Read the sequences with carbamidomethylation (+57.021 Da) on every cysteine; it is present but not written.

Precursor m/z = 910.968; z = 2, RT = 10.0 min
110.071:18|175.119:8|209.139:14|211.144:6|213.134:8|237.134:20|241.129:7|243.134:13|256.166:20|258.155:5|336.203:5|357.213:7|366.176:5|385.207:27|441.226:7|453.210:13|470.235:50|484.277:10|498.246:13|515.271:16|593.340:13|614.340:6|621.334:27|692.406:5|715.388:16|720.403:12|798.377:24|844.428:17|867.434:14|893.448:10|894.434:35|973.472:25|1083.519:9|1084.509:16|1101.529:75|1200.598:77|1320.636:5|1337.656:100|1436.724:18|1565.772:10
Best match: AALEVHVQEETVGPWR, firm
Theoretical neutral mass: 1819.9217 Da
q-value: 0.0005
Residues the ladder does not order: A1-L3, G13-W15
Fragment annotation: Imm-H = 110.07 | y(1) = 175.12 | VH-CO internal = 209.14 | VH internal = 237.13 | LE internal = 243.13 | b(3) = 256.17 | VHV internal = 336.20 | a(4) = 357.21 | EVH internal = 366.18 | b(4) = 385.21 | y(3)-NH3 = 441.23 | b(5) = 484.28 | y(4)-NH3 = 498.25 | y(4) = 515.27 | a(6) = 593.34 | y(5) = 614.34 | b(6) = 621.33 | a(7) = 692.41 | y(6) = 715.39 | b(7) = 720.40 | y(7) = 844.43 | y(8) = 973.47 | y(9)-H2O = 1083.52 | y(9)-NH3 = 1084.51 | y(9) = 1101.53 | y(10) = 1200.60 | y(11)-NH3 = 1320.64 | y(11) = 1337.66 | y(12) = 1436.72 | y(13) = 1565.77

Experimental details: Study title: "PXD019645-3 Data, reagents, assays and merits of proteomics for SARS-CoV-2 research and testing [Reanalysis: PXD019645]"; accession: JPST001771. The sample: material: cells. Protein cleavage by trypsin. Tandem mass spectra were obtained on Orbitrap Fusion Lumos.